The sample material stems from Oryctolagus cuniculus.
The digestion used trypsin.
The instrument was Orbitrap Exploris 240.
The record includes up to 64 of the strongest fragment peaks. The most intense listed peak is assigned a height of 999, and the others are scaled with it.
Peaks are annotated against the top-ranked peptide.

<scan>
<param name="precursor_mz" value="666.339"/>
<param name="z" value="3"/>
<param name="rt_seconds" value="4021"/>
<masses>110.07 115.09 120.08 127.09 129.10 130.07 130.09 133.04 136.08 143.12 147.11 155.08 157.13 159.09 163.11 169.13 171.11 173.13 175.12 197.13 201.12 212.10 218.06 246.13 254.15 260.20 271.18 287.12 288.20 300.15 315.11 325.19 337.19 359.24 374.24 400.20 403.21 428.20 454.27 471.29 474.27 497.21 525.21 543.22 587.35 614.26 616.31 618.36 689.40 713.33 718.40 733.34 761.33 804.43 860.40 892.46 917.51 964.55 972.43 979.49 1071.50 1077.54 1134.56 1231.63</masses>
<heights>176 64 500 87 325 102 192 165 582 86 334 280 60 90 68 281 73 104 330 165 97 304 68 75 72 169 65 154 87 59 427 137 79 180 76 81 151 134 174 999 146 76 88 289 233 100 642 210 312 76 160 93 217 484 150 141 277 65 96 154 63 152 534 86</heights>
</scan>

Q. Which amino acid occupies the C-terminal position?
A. Residue: arginine (R).

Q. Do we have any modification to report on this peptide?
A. No modification to report.

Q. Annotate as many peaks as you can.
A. 136.08 = Imm-Y | 143.12 = a(2) | 171.11 = b(2) | 175.12 = y(1) | 271.18 = y(2)-17 | 288.20 = y(2) | 359.24 = y(3) | 403.21 = y(7)(2+) | 474.27 = y(4) | 587.35 = y(5) | 718.40 = y(6) | 892.46 = y(8) | 979.49 = y(9)

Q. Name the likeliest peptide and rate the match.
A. IGLGTDIAGGYSSSMLDAIR, firm, 99%